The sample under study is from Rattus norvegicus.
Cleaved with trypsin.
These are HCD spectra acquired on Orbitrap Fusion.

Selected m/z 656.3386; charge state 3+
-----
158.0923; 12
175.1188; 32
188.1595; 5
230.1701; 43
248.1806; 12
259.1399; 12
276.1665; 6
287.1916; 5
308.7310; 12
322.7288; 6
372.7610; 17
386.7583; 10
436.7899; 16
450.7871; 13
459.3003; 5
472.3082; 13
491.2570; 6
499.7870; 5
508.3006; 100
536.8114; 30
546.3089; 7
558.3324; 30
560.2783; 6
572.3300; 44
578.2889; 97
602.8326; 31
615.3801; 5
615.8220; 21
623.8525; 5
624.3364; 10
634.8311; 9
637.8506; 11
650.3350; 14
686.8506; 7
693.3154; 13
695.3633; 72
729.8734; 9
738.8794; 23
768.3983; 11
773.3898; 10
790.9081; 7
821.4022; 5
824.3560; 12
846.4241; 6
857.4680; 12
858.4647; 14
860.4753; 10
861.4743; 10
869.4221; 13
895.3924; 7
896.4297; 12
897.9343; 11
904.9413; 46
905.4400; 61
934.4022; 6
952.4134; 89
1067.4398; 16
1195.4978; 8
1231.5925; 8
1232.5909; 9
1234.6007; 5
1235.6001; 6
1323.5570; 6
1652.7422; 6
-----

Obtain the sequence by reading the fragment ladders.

Precursor (3+) at m/z 656.3386: neutral mass 1965.994 Da.

From a start of water plus a proton (19.018), the y ions read from the C-terminal end:
y1 175.1188: +156.1010 = R
y2 276.1665: +101.0477 = T
y4 491.2570: +215.0905 = a gap that fits N + T, or Q + S (order open)
y5 578.2889: +87.0319 = S
y6 693.3154: +115.0265 = D
y7 824.3560: +131.0406 = M
y8 895.3924: +71.0364 = A
y9 952.4134: +57.0210 = G
y10 1067.4398: +115.0264 = D
y11 1195.4978: +128.0580 = Q
y12 1323.5570: +128.0592 = Q
How far from the last y ion to MH+? 643.44 = a gap that fits G + K(+229.16), after taking off the terminal +229.16 (order open)

What the steps support is (643.44 Da)QQDGAMDS(215.0905 Da)TR; they leave the rest open.

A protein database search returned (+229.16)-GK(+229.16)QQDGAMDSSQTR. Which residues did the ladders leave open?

643.44 Da is (+229.16)-GK(+229.16), whose residues add up to 643.442.
215.0905 Da is SQ, whose residues add up to 215.091.
Peptide mass: 1965.994 Da (calculated).

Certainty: very strong, 99%
Labelled peaks: 175.1188: y1 | 276.1665: y2 | 491.2570: y4 | 578.2889: y5 | 693.3154: y6 | 824.3560: y7 | 895.3924: y8 | 952.4134: y9 | 1067.4398: y10 | 1195.4978: y11 | 1323.5570: y12 | 287.1916: b1 | 322.7288: b2^2+ | 386.7583: b3^2+ | 450.7871: b4^2+ | 508.3006: b5^2+ | 536.8114: b6^2+ | 572.3300: b7^2+ | 637.8506: b8^2+ | 695.3633: b9^2+ | 738.8794: b10^2+ | 846.4241: b12^2+ | 158.0923: y1-17 | 259.1399: y2-17 | 560.2783: y5-18 | 934.4022: y9-18 | 499.7870: b5-17^2+ | 686.8506: b9-17^2+ | 729.8734: b10-18^2+ | 773.3898: b11-18^2+ | 650.3350: parent-18^3+ | 230.1701: cleaved tag